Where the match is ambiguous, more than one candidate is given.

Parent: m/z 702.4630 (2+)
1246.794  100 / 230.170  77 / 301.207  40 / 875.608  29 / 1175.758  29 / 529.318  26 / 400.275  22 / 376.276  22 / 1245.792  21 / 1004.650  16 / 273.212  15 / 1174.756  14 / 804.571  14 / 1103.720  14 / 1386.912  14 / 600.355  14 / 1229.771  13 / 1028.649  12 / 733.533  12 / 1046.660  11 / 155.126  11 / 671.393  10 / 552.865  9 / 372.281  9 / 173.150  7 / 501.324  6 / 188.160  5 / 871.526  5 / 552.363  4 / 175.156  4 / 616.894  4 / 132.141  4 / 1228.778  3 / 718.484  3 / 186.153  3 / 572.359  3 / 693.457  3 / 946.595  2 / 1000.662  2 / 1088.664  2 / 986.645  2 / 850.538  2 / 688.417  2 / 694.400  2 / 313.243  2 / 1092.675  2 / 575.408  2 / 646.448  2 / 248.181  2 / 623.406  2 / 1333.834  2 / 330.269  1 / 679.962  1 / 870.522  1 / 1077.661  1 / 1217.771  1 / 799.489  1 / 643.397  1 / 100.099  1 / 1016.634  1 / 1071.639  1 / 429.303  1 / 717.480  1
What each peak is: 230.170 -> intact tag; 273.212 -> a_1; 301.207 -> b_1; 372.281 -> a_2; 376.276 -> y_1; 400.275 -> b_2; 429.303 -> internal AK[+229.1629]; 501.324 -> a_3; 529.318 -> b_3; 552.363 -> y_6^2+; 572.359 -> a_4; 600.355 -> b_4; 643.397 -> a_5; 671.393 -> b_5; 693.457 -> p-H2O^2+; 733.533 -> y_2; 804.571 -> y_3; 875.608 -> y_4; 986.645 -> y_5-H2O; 1000.662 -> a_6; 1004.650 -> y_5; 1028.649 -> b_6; 1103.720 -> y_6
Putative IDs:
1) [+229.1629]-AVEAAK[+229.1629]K[+229.1629]: 99%
Mods: a TMT 6/10/11-plex tag on the N-terminus, a TMT 6/10/11-plex tag on K6 and a TMT 6/10/11-plex tag on K7; Chemical formula: C55[13C]12H117N12[15N]3O16; Calculated mass: 1402.9116 Da; Precursor error: -0.1 ppm; Intensity explained: 55%; Bonds covered: 6 of 6; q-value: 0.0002; Stretches of unproven order: none

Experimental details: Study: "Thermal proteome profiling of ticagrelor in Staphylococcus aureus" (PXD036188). The sample material stems from Staphylococcus aureus. Enzyme used for proteolysis: trypsin. The instrument was Q Exactive.